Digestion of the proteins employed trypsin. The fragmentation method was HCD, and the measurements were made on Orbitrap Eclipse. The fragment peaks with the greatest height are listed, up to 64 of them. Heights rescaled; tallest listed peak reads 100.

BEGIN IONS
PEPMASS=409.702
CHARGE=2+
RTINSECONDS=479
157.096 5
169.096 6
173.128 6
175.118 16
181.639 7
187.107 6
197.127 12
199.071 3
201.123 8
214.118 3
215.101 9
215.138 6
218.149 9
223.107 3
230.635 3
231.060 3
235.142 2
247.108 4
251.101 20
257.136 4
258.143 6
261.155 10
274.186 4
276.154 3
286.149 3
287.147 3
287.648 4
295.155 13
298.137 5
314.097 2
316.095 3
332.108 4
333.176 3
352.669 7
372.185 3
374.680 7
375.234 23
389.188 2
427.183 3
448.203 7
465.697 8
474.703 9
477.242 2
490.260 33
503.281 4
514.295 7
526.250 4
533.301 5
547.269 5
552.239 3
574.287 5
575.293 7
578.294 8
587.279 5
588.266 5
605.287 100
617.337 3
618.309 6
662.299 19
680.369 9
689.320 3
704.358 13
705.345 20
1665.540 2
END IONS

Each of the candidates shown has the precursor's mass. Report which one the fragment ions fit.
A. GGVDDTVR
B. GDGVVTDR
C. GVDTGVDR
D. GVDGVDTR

Choice A, GGVDDTVR. Matched b and y ion counts: 7 for A, 2 for B, 3 for C and 4 for D.

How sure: 0.99
Explained peaks:
ion	m/z
y1	175.118
b3	214.118
y2	274.186
int DDT-H2O	314.097
int DDT	332.108
y7-H2O^2	372.185
y3	375.234
y4	490.260
y5-H2O	587.279
y5-NH3	588.266
y5	605.287
y6	704.358